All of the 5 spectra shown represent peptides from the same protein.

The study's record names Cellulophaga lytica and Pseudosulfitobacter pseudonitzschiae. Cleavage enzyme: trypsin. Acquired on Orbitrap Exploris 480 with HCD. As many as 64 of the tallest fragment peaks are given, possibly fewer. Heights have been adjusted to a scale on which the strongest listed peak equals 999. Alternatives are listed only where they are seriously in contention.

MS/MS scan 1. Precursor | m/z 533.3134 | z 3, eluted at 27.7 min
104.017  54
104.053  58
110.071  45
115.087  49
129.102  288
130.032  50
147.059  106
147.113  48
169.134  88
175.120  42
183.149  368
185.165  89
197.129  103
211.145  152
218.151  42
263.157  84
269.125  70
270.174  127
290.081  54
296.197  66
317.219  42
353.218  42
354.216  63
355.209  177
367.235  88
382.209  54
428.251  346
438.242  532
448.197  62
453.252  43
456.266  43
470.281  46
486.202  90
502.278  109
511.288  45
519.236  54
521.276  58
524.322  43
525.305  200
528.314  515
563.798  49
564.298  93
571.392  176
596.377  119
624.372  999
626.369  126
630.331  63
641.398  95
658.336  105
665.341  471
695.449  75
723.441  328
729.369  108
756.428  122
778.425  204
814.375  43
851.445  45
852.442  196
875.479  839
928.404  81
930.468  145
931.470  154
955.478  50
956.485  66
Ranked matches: {"KAEVPVVPIYFHAK": "highly likely, 90%"}
Assigned peaks:
* 147.11 = y1
* 218.15 = y2
* 355.21 = y3
* 502.28 = y4
* 665.34 = y5
* 778.43 = y6
* 875.48 = y7
* 438.24 = y7++
* 428.25 = b4
* 525.31 = b5
* 263.16 = b5++
* 624.37 = b6
* 723.44 = b7
* 129.10 = y1-H2O
* 353.22 = b7-H2O++
* 596.38 = a6
* 695.45 = a7
* 169.13 = int VP-CO
* 183.15 = int PI-CO
* 197.13 = int VP
* 211.15 = int PI
* 296.20 = int VPV
* 448.20 = int YFH
* 519.24 = int YFHA
* 521.28 = int PIYF
* 658.34 = int PIYFH
* 729.37 = int PIYFHA
* 110.07 = imm(H)

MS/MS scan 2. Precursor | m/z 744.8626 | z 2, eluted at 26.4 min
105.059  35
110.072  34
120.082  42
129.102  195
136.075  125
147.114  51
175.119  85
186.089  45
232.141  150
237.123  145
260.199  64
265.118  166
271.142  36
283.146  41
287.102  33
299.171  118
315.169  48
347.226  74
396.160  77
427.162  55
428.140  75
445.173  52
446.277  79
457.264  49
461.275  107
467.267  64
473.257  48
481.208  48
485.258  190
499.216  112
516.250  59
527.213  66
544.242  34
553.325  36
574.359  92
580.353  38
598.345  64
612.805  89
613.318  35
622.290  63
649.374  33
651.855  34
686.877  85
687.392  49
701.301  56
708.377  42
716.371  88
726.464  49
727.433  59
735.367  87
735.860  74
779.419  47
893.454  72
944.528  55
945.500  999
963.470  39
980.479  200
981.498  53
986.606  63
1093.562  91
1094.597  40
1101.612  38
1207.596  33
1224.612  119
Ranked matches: {"TYMLSNAFEKER": "almost certain, 99%"}
Assigned peaks:
* 175.12 = y1
* 708.38 = y5
* 779.42 = y6
* 893.45 = y7
* 980.48 = y8
* 1093.56 = y9
* 1224.61 = y10
* 612.81 = y10++
* 265.12 = b2
* 396.16 = b3
* 963.47 = y8-NH3
* 1207.60 = y10-NH3
* 237.12 = a2
* 735.86 = prec-H2O++
* 315.17 = int LSN
* 120.08 = imm(F)
* 136.08 = imm(Y)

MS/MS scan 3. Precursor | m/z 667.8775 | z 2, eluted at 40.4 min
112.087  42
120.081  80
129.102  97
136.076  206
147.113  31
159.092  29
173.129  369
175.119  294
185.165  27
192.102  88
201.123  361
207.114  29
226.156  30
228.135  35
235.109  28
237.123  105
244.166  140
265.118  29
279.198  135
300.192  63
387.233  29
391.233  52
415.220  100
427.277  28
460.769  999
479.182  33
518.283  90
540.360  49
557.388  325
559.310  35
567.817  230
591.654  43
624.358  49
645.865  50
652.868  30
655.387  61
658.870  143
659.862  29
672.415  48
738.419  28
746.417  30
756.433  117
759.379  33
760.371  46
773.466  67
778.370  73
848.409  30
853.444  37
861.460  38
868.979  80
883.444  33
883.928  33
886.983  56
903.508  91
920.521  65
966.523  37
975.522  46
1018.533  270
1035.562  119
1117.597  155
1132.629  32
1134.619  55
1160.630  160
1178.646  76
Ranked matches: {"SLVDFTDLLRR": "almost certain, 99%"}
Assigned peaks:
* 175.12 = y1
* 557.39 = y4
* 672.42 = y5
* 773.47 = y6
* 387.23 = y6++
* 460.77 = y7++
* 1035.56 = y8
* 518.28 = y8++
* 1134.62 = y9
* 567.82 = y9++
* 624.36 = y10++
* 201.12 = b2
* 300.19 = b3
* 415.22 = b4
* 778.37 = b7
* 1160.63 = b10
* 427.28 = y3-NH3
* 540.36 = y4-NH3
* 655.39 = y5-NH3
* 756.43 = y6-NH3
* 903.51 = y7-NH3
* 1018.53 = y8-NH3
* 1117.60 = y9-NH3
* 173.13 = a2
* 1132.63 = a10
* 658.87 = prec-H2O++
* 112.09 = imm(R-NH3)
* 120.08 = imm(F)

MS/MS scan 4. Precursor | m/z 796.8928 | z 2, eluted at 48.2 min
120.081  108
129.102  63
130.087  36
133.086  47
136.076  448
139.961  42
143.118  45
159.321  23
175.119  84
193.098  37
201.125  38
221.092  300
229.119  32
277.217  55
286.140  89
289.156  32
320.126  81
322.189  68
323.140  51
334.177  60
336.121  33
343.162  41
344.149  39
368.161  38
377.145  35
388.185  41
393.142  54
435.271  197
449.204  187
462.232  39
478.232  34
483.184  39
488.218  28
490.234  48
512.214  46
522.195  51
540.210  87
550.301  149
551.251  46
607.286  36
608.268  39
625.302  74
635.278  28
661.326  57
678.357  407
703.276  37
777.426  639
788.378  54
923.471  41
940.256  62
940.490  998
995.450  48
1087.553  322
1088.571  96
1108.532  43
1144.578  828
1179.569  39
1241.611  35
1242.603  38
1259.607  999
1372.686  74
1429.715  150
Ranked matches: {"YGIDGFYVQDLFR": "almost certain, 99%"}
Assigned peaks:
* 175.12 = y1
* 322.19 = y2
* 435.27 = y3
* 550.30 = y4
* 678.36 = y5
* 777.43 = y6
* 940.49 = y7
* 1087.55 = y8
* 1144.58 = y9
* 1259.61 = y10
* 1372.69 = y11
* 1429.72 = y12
* 221.09 = b2
* 334.18 = b3
* 449.20 = b4
* 661.33 = y5-NH3
* 923.47 = y7-NH3
* 462.23 = y7-NH3++
* 488.22 = b5-H2O
* 635.28 = b6-H2O
* 193.10 = a2
* 788.38 = prec-NH3++
* 201.13 = int ID-CO
* 229.12 = int ID
* 286.14 = int GID
* 320.13 = int DGF
* 343.16 = int VQD
* 368.16 = int GFY
* 483.18 = int DGFY
* 120.08 = imm(F)
* 136.08 = imm(Y)

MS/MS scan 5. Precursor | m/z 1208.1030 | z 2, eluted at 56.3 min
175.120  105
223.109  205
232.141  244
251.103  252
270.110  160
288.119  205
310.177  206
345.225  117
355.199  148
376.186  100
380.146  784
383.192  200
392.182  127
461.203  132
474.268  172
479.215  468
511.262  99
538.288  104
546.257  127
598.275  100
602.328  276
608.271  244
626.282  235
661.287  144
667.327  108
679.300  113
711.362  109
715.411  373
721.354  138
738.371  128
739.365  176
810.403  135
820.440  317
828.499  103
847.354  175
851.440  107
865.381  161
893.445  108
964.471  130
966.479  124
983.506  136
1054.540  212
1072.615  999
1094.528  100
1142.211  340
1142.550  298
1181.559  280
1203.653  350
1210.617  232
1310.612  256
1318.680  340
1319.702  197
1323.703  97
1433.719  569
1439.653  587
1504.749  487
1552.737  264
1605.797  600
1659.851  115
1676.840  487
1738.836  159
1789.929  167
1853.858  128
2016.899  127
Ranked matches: {"SYEVFLATADDMPFILQEIGR": "almost certain, 99%"}
Assigned peaks:
* 175.12 = y1
* 232.14 = y2
* 345.23 = y3
* 474.27 = y4
* 602.33 = y5
* 715.41 = y6
* 828.50 = y7
* 1072.62 = y9
* 1203.65 = y10
* 1318.68 = y11
* 1433.72 = y12
* 1504.75 = y13
* 1605.80 = y14
* 1676.84 = y15
* 1789.93 = y16
* 251.10 = b2
* 380.15 = b3
* 479.22 = b4
* 626.28 = b5
* 739.37 = b6
* 810.40 = b7
* 461.20 = b4-H2O
* 608.27 = b5-H2O
* 721.35 = b6-H2O
* 893.45 = b8-H2O
* 964.47 = b9-H2O
* 223.11 = a2
* 270.11 = int TAD-H2O
* 288.12 = int TAD
* 376.19 = int EVF
* 392.18 = int YEV

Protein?
Phospholipid/glycerol acyltransferase (Celly_1752, F0RBF4, Cellulophaga lytica).

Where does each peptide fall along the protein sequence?
KAEVPVVPIYFHAK (190-203), SLVDFTDLLRR (253-263), TYMLSNAFEKER (265-276), SYEVFLATADDMPFILQEIGR (322-342), YGIDGFYVQDLFR (397-409).

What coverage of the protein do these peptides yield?
A total of 71 of 603 residues (12%).